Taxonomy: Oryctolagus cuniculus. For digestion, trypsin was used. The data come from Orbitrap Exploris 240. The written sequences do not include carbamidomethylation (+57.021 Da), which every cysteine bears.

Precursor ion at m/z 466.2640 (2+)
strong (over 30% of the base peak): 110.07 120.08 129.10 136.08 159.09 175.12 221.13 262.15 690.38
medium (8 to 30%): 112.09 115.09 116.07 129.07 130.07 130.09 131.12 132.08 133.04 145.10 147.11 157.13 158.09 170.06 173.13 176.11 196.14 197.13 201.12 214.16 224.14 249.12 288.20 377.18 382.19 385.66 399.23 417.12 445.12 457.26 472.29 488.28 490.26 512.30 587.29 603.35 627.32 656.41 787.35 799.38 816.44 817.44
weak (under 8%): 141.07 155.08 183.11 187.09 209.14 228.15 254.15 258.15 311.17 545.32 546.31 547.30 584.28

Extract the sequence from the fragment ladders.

Neutral precursor mass: 930.513 Da, from m/z 466.2640 at charge 2+.

Series: y; read from: C-terminus; start: water plus a proton (19.018):
y1 175.12: +156.10 = R
y2 262.15: +87.03 = S
y3 377.18: +115.03 = D
y4 490.26: +113.08 = L/I
y5 603.35: +113.09 = L/I
y6 690.38: +87.03 = S
Between the last y ion and the whole peptide (MH+): 241.14 = maybe L/I + Q; order not shown

The steps fix (241.14 Da)SLLDSR, where a mass stands for residues that they leave open. I and L are not distinguished.

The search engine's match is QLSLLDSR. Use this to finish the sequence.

- QL: calculated 241.143, observed 241.14
Total: 930.513 Da calculated, 930.513 Da from the precursor.

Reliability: 99%
Fragment assignments: y1 175.12; y2 262.15; y3 377.18; y4 490.26; y5 603.35; y6 690.38; y1-17 158.09; b2-18 224.14; b3-18 311.17; a2 214.16; p-18^2+ 457.26; immonium R-17 112.09